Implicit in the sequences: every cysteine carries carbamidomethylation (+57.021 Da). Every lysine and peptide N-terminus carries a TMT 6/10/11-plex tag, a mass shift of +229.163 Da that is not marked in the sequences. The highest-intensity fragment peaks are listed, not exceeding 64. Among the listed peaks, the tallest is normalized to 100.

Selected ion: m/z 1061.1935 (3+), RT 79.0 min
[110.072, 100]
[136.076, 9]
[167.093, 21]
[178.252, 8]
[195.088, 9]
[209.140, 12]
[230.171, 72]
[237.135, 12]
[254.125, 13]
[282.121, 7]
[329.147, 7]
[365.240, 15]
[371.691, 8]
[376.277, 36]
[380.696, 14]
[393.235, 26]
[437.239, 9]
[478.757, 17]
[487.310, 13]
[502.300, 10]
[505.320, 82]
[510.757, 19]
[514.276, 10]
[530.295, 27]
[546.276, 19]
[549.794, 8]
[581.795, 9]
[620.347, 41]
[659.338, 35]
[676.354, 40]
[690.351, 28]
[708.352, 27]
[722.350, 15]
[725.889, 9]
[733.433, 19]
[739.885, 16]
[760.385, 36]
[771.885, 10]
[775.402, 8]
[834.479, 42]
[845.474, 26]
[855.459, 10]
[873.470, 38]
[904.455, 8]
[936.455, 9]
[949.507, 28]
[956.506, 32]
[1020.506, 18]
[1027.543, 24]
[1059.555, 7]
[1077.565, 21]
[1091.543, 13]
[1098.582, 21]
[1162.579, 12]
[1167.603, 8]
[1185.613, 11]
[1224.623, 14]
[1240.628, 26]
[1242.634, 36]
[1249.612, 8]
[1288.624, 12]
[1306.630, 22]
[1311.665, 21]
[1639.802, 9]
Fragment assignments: y1 +K at 376.277, y2 +E at 505.320, y3 +D at 620.347, y4 +L at 733.433, y5 +T at 834.479, y6 +D at 949.507, y7 +Q at 1077.565, y8 +Y at 1240.628, y9 +A at 1311.665, y12 +AEQ at 1639.802, b1 +Y at 393.235, b2 +H at 530.295, b3 +E at 659.338, b4 +T at 760.385, b4++ at 380.696, b5 +I at 873.470, b5++ at 437.239, b6 +M[Oxidation] at 1020.506, b6++ at 510.757, b7 +A at 1091.543, b7++ at 546.276, b8 +A at 1162.579, b8++ at 581.795, b9 +S at 1249.612, b10 +G at 1306.630, b11++ +H at 722.350, b12++ +V at 771.885, y2-H2O at 487.310, y7-H2O at 1059.555, b4-H2O++ at 371.691, b5-H2O at 855.459, b6-CH4SO at 956.506, b7-CH4SO at 1027.543, b8-CH4SO at 1098.582, b9-CH4SO at 1185.613, b10-CH4SO at 1242.634, b10-H2O at 1288.624, a1 at 365.240, a2 at 502.300, a5 at 845.474, internal GH-CO at 167.093, internal GH at 195.088, internal HV-CO at 209.140, internal HV at 237.135, internal SGH at 282.121, internal AEQ at 329.147, immonium H at 110.072, immonium Y at 136.076, intact tag at 230.171
Putative IDs:
* YHETIM[Oxidation]AASGHVAEQAYQDTLDEK [very strong]
Modifications: oxidation on M6
Molecular formula: C132[13C]8H215N33[15N]2O47S
Monoisotopic mass: 3180.5439 Da
Precursor mass error: +4.6 ppm
Matched intensity: 84%
Backbone bonds with an ion: 21 of 23
Precursor neutral mass: 3180.559 Da
Residues the ladder does not order: A13-Q15

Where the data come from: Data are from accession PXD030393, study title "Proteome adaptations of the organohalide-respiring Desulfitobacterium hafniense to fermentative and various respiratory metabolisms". Source organism: Desulfitobacterium hafniense DCB-2. Proteins were digested with trypsin. Peptides were fragmented with HCD and the spectra were recorded on Orbitrap Fusion Lumos.